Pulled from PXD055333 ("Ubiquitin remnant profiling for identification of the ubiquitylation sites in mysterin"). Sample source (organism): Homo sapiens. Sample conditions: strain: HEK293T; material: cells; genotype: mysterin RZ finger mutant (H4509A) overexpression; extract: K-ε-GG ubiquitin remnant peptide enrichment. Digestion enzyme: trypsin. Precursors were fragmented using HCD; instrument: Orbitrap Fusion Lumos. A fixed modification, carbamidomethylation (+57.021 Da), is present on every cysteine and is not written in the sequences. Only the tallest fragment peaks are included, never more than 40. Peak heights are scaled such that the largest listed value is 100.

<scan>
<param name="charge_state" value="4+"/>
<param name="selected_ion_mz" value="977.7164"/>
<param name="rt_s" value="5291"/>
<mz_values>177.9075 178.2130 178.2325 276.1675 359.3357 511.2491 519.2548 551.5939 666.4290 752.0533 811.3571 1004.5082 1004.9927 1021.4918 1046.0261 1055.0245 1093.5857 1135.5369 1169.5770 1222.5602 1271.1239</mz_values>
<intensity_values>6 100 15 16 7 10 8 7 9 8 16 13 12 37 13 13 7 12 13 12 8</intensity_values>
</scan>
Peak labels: y9 (1021.4918) | y7 (811.3571) | y2 (276.1675) | b18(2+) (1004.5082) | b19-H2O(2+) (1046.0261) | b19(2+) (1055.0245) | y11 (1222.5602) | y10 (1135.5369) | y9(2+) (511.2491) | y5 (519.2548)
Leading candidate: LQGK[+114.0429]SLFGFSGSHSYSPITVESDFSNPLYEAGDTR
Conf.: 60%
Competing matches: none
Measured neutral mass: 3906.836 Da